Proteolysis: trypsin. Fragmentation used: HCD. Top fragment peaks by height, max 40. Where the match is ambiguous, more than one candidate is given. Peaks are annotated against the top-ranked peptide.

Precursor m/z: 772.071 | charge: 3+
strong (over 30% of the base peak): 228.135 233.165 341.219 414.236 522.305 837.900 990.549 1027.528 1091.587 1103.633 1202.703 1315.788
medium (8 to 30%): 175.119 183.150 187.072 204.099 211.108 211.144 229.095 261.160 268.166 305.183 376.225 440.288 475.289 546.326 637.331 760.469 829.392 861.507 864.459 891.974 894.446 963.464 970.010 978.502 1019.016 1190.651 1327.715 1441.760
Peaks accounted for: 175.119 [y1 +R] | 522.305 [y4 +AIY] | 637.331 [y5 +D] | 864.459 [y7 +NI] | 978.502 [y8 +N] | 1091.587 [y9 +L] | 1190.651 [y10 +V] | 1327.715 [y11 +H] | 1441.760 [y12 +N] | 891.974 [y15 2+ +NNI] | 970.010 [y17 2+ +GV] | 1027.528 [y18 2+ +D] | 261.160 [b2 +FI] | 1019.016 [y18-NH3 2+] | 233.165 [a2]
Candidate: FIDGVNNINHVLNNIDAIYR
How sure: very high, 99%
Runners-up: none
PTMs: none
Molecular formula: C103H160N30O31
Observed mass: 2313.191 Da
Order not shown by the fragments: F1-I2, G4-V5, N6-I8, N14-I15, A17-Y19
Probable second peptide in the scan: VQLVIETTLAVAGTK/2 at m/z 771.96, with 228.135 [b2] | 305.183 [y3] | 341.219 [b3] | 440.288 [b4] | 475.289 [y5] | 546.326 [y6] | 861.507 [y9] | 990.549 [y10] | 1103.633 [y11] | 1202.703 [y12] | 1315.788 [y13]